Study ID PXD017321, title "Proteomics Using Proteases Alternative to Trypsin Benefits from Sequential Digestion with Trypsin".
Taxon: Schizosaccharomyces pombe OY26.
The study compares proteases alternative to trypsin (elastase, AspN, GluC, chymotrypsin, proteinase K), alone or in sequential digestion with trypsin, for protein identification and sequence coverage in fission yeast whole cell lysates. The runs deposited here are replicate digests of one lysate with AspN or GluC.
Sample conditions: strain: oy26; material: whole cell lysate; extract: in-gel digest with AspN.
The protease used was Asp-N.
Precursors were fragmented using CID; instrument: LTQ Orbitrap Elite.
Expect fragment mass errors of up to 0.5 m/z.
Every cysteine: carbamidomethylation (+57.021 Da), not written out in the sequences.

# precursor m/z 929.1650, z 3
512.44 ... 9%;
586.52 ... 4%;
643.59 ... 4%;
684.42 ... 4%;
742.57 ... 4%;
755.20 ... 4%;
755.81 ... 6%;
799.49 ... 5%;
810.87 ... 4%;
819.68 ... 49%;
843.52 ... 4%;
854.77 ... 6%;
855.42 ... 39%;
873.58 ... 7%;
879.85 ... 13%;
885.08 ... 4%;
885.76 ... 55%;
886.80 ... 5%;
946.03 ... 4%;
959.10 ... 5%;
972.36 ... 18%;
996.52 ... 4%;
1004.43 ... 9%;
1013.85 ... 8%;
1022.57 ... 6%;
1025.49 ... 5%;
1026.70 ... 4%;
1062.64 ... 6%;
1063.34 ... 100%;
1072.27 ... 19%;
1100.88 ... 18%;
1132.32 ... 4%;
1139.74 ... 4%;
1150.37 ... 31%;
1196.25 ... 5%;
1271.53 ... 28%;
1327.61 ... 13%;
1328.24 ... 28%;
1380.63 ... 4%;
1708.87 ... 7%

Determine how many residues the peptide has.
A total of 25 residues.

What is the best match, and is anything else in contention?
1. [Acetyl]-MDPSLIKVVNQLQEAFSTVGVQNLI, 99%

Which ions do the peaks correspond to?
643.59,y6
742.57,y7
755.20,b13(2+)
799.49,a7
819.68,b14(2+)
843.52,y8
855.42,b15(2+)
972.36,b17(2+)
1013.85,b18-H2O(2+)
1022.57,b18(2+)
1025.49,b9
1063.34,b19-H2O(2+)
1072.27,b19(2+)
1100.88,y20(2+) or b20(2+)
1139.74,b10
1150.37,b21(2+)
1271.53,b23(2+)
1327.61,b24(2+)
1380.63,b12
1708.87,b15

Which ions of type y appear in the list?
y6, y7 and y8.

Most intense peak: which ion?
The peak at m/z 1063.34 is assigned to b19-H2O(2+), which represents the first 19 residues (MDPSLIKVVNQLQEAFSTV), charge 2+ after loss of water.

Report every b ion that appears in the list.
b9, b10, b12, b13, b14, b15, b17, b18, b19, b21, b23 and b24.